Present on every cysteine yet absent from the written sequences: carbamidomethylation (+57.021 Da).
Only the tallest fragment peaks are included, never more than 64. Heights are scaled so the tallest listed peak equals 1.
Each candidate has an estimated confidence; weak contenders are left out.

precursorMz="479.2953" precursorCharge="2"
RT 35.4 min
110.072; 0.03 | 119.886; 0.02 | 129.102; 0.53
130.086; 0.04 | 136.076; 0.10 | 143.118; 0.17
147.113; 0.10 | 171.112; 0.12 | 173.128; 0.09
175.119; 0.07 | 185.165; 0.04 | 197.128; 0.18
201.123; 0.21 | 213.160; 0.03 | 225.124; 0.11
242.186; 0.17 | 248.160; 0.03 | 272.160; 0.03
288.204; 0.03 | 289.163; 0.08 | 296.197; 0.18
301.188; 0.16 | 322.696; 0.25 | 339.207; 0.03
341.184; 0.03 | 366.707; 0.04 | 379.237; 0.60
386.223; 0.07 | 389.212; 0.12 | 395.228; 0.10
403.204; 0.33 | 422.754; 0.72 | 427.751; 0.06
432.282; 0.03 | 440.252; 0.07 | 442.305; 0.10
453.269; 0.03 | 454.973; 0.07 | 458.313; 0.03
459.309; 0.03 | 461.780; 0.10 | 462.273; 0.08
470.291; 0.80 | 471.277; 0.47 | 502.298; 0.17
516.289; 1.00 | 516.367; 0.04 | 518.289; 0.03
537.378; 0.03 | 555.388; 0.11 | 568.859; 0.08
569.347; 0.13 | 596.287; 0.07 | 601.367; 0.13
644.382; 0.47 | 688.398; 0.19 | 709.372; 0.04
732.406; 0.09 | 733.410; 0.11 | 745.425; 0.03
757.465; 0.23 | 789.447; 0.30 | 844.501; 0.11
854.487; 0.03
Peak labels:
m/z 173.128: a2
m/z 175.119: y1
m/z 201.123: b2
m/z 242.186: int(LK)
m/z 289.163: y3
m/z 296.197: b3-H2O
m/z 322.696: y6++
m/z 379.237: y7++
m/z 403.204: y4
m/z 422.754: y8++
m/z 442.305: b4
m/z 470.291: parent-H2O++
m/z 516.289: y5
m/z 537.378: b5-H2O
m/z 555.388: b5
m/z 644.382: y6
m/z 757.465: y7
m/z 844.501: y8
Possible sequences:
1) LSLKLNGGR - 99%
Modified residues: none
Molecular formula: C41H76N14O12
Calculated monoisotopic mass: 956.5767 Da
Precursor error: -0.7 ppm
Residues the ladder does not order: none

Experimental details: The sample comes from Homo sapiens. The peptides result from digestion with trypsin. MS2 fragmentation method: HCD.